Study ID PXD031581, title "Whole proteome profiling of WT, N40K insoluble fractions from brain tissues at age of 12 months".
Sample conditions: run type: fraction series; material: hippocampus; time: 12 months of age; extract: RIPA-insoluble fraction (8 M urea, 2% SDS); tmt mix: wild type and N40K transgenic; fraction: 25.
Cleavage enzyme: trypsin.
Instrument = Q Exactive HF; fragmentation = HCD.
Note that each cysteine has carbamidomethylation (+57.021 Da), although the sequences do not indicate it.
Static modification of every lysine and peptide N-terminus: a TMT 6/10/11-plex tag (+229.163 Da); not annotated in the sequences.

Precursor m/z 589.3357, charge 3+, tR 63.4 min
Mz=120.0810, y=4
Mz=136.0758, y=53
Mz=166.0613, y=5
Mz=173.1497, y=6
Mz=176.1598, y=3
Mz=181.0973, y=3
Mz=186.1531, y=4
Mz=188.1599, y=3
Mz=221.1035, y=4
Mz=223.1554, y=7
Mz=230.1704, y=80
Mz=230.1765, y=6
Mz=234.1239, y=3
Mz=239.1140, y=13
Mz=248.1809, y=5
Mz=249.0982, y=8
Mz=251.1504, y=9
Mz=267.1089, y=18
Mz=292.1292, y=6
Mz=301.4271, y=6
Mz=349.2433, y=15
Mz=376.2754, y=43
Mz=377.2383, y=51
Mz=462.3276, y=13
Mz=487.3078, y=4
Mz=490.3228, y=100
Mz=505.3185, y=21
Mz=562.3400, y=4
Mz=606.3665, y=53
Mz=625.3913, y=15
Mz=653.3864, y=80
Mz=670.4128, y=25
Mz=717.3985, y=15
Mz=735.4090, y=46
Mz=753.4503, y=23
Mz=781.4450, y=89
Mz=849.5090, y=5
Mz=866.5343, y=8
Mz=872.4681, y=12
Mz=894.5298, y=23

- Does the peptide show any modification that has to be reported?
  No, nothing to report.

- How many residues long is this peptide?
  10 residues.

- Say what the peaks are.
  490.3228 = b2; 781.4450 = b4; 230.1704 = cleaved tag; 653.3864 = b3; 136.0758 = immonium Y; 606.3665 = y3; 377.2383 = b1; 735.4090 = y4; 376.2754 = y1; 753.4503 = a4; 894.5298 = b5; 505.3185 = y2; 267.1089 = int HE; 625.3913 = a3; 717.3985 = y4-H2O; 349.2433 = a1; 462.3276 = a2; 239.1140 = int HE-CO; 872.4681 = y5; 251.1504 = int LH; 866.5343 = a5; 249.0982 = int HE-H2O; 223.1554 = int LH-CO; 292.1292 = int YQ; 487.3078 = y2-H2O; 120.0810 = immonium F

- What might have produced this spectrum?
  FLYQLHETEK (confidence 0.99)

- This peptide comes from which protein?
  U5 small nuclear ribonucleoprotein 200 kDa helicase (Snrnp200, Q6P4T2), residues 359 to 368.

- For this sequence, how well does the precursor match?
  +2.1 ppm, based on a calculated m/z of 589.3345.